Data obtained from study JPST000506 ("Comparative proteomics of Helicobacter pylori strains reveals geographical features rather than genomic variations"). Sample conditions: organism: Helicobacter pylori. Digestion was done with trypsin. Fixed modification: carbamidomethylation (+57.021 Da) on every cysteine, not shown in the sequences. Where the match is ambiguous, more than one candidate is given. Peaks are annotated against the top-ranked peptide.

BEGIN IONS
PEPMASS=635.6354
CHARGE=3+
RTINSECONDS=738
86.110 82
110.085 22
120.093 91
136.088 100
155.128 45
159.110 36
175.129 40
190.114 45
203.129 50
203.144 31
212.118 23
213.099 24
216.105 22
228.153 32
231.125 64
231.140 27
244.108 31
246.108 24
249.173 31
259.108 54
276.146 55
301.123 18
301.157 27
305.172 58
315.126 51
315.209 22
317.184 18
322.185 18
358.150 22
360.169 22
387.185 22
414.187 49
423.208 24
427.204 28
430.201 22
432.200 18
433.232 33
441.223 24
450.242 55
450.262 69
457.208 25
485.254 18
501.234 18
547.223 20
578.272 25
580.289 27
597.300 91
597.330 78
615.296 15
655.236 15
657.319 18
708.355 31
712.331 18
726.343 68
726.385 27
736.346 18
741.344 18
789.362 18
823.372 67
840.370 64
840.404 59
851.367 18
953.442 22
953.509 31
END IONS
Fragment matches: 322.19 [y2]; 450.24 [y4]; 597.30 [y5]; 726.34 [y6]; 840.40 [y7]; 953.51 [y8]; 231.13 [b2]; 432.20 [b4]; 789.36 [b7]; 305.17 [y2-NH3]; 433.23 [y4-NH3]; 580.29 [y5-NH3]; 708.36 [y6-H2O]; 823.37 [y7-NH3]; 213.10 [b2-H2O]; 414.19 [b4-H2O]; 203.13 [a2]; 301.16 [int(NSV)]; 423.21 [int(FGAF)]; 430.20 [int(NSVE)]
Peptide: VMNSVEEYLNEFGAFR, 0.99
Elemental formula: C85H125N21O27S; Calculated monoisotopic mass: 1903.8774 Da; Observed mass: 1903.884 Da; Order not shown by the fragments: V1-M2, N3-S4, V5-E7, G13-A14, F15-R16